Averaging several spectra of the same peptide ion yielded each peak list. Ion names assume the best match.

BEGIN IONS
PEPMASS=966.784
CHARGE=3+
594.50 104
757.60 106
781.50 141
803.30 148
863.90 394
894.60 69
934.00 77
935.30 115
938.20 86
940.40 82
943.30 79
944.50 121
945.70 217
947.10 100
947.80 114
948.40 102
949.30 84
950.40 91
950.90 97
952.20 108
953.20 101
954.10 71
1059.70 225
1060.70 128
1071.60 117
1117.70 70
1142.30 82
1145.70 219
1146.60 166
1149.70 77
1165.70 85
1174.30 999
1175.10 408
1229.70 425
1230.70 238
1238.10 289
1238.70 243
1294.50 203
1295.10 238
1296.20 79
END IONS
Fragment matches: 594.50 y5, 781.50 y13²⁺ or b7, 863.90 y23³⁺, 894.60 y15²⁺, 938.20 y16²⁺, 950.40 b8-NH3 or y8-H2O, 1059.70 y18²⁺, 1145.70 y20²⁺, 1174.30 y21²⁺, 1238.10 y22²⁺, 1295.10 y23²⁺
Call: FYIQGGDWGSLIC(+57.02)TNM(+15.99)AQM(+15.99)VPNHVK (strong)
Elemental formula: C127H192N34O38S3; Source protein: Epoxide hydrolase 1 (Ephx1, P07687); Residues: 220-244; Species: Rattus norvegicus; Order not fixed by the main ion series: F1-Y2, G6-D7, W8-G9, L11-V20, P21-K25

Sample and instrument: Sample from Rattus norvegicus. The fragmentation method was CID. Fragment m/z values are accurate only to about 0.5.